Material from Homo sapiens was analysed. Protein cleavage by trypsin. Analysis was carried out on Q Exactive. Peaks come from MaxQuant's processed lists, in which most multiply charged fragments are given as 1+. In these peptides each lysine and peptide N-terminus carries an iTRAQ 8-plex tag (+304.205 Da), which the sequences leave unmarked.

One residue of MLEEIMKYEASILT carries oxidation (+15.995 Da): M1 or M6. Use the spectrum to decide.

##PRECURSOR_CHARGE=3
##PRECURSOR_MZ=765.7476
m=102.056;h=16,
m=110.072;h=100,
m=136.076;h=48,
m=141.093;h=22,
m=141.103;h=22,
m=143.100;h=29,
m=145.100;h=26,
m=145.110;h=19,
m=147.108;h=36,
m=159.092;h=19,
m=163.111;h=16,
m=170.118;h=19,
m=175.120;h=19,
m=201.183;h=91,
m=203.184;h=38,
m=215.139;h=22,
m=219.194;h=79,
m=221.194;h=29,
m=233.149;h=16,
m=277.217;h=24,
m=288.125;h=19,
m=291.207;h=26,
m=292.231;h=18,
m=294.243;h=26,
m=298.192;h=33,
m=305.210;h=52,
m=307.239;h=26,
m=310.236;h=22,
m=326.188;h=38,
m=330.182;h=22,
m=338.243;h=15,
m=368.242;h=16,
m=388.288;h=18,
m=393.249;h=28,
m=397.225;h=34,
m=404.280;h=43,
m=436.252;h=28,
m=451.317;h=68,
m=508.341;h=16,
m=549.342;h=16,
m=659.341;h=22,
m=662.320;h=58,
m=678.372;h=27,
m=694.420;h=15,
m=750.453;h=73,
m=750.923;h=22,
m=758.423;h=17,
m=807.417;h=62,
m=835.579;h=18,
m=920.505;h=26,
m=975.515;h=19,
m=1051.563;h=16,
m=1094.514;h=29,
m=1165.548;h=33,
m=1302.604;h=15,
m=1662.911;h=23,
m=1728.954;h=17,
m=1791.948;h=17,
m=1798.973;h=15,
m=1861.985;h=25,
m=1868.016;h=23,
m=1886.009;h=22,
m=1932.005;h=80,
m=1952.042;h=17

Position of the modification: M6. Written out: MLEEIM(ox)KYEASILT. The signal assigned to b1 at 436.252, b3 at 678.372 and b4 at 807.417 is compatible with M6 and not with M1.

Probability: 99%
Ion assignments:
mz,ion
102.056,y1-H2O
136.076,imm(Y)
215.139,y2-H2O
233.149,y2
305.210,intact tag
436.252,b1
549.342,b2
678.372,b3
807.417,b4
920.505,b5
975.515,b11^2
1662.911,b8
1791.948,b9
1798.973,b10-CH4SO
1886.009,b11-CH4SO
1932.005,b11-H2O